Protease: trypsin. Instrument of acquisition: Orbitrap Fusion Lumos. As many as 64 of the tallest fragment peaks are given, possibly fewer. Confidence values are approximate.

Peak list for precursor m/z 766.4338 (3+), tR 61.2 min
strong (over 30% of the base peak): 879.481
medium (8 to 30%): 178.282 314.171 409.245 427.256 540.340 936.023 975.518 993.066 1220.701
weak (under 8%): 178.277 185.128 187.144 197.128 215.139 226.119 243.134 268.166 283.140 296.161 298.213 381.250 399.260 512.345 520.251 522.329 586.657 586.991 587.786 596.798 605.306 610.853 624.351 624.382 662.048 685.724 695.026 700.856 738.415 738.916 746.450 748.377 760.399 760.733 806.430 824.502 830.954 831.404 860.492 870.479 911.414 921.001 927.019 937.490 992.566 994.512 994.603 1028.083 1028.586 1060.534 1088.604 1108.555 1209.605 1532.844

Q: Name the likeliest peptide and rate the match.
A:
  ELAILPQGPSAPEGLTVHQLVK 99%

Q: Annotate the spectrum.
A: 185.128 = LA internal; 215.139 = a2; 226.119 = PQ internal; 243.134 = b2; 283.140 = PQG internal; 296.161 = b3-18; 298.213 = LAI internal; 314.171 = b3; 399.260 = a4; 409.245 = b4-18; 427.256 = b4; 512.345 = a5; 522.329 = b5-18; 540.340 = b5; 610.853 = y11^2; 624.382 = y5; 662.048 = y19^3; 685.724 = y20^3; 738.415 = y14^2; 738.916 = y14^2 iso1; 824.502 = y7; 830.954 = y16^2; 870.479 = y17-18^2; 879.481 = y17^2; 927.019 = y18-18^2; 936.023 = y18^2; 992.566 = y19^2; 993.066 = y19^2 iso1; 994.603 = y9; 1028.083 = y20^2; 1028.586 = y20^2 iso1; 1220.701 = y11; 1532.844 = y15